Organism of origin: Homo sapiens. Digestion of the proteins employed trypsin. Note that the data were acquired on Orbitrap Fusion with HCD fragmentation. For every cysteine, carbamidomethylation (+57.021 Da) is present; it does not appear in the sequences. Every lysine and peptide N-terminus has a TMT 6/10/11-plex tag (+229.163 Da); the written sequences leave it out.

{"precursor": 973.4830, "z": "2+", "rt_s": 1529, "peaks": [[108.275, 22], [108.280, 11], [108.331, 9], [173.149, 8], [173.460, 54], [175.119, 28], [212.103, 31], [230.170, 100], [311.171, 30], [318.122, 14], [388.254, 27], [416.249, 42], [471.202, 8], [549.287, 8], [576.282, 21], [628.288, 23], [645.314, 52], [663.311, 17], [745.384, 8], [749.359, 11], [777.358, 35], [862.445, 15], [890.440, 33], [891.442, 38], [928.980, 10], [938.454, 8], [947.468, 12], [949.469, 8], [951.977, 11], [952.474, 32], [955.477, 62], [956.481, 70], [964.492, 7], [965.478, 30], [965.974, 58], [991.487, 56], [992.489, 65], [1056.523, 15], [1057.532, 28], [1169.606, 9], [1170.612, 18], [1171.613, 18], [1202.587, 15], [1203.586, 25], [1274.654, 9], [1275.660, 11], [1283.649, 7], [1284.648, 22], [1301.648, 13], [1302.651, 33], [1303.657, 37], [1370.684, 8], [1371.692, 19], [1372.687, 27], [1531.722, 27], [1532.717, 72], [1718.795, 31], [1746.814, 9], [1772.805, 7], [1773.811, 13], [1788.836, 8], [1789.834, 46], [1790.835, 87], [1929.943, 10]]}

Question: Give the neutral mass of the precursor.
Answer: From (m/z − 1.00728) × 2 we get 1944.951 Da.

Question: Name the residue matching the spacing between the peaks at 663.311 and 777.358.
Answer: Subtraction gives 114.047, which matches the residue mass of asparagine (N) (114.043).

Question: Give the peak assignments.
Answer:
y1: 175.119
tag ion: 230.170
internal PNV: 311.171
y2-NH3: 318.122
a1: 388.254
b1: 416.249
internal PNVC: 471.202
b2: 576.282
y5-NH3: 628.288
y5: 645.314
b3: 663.311
a4: 749.359
b4: 777.358
a5: 862.445
b5: 890.440
y8-NH3: 938.454
y8: 955.477
y8 iso1: 956.481
b6: 991.487
b6 iso1: 992.489
y9: 1056.523
y10: 1169.606
b8: 1202.587
y11: 1283.649
b9: 1301.648
y12: 1370.684

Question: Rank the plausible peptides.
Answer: WCSNLTPNVPNVCR
Estimated probability: 99%

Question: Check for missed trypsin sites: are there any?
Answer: No missed sites.

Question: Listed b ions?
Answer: b1, b2, b3, b4, b5, b6, b8 and b9.